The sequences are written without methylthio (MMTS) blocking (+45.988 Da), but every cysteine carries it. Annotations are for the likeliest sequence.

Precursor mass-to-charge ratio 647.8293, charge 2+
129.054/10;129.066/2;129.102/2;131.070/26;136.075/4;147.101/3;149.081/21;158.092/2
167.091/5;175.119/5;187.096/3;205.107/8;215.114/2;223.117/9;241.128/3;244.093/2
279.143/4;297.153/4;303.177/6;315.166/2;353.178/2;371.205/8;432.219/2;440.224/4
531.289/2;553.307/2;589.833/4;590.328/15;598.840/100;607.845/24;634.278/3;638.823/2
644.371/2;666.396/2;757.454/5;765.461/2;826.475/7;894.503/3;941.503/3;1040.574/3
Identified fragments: 129.066 int(AG) | 158.092 y1-NH3 | 175.119 y1 | 215.114 y2-NH3 | 303.177 y3 | 371.205 b3 | 432.219 y4 | 440.224 b4-H3PO4 | 531.289 y5 | 553.307 b5-H3PO4 | 598.840 precursor-H3PO4 2+ | 638.823 precursor-H2O 2+ | 644.371 y6 | 666.396 b6-H3PO4 | 757.454 y7 | 765.461 b7-H3PO4 | 826.475 y8-H3PO4 | 894.503 b8-H3PO4 | 941.503 y9-H3PO4 | 1040.574 y10-H3PO4
Proposed peptide: RVDS[+79.9663]LLVEAGR
Confidence in the match: very high
Modified residues: phosphorylation on S4
Calculated mass: 1293.6442 Da
Explained intensity: 52%
Bond coverage: 7 of 10
Order taken from the database: R1-D3, A9-G10

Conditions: organism=Marchantia polymorpha. The proteins had been digested by trypsin. MS/MS on Orbitrap Exploris 480, fragmentation by HCD.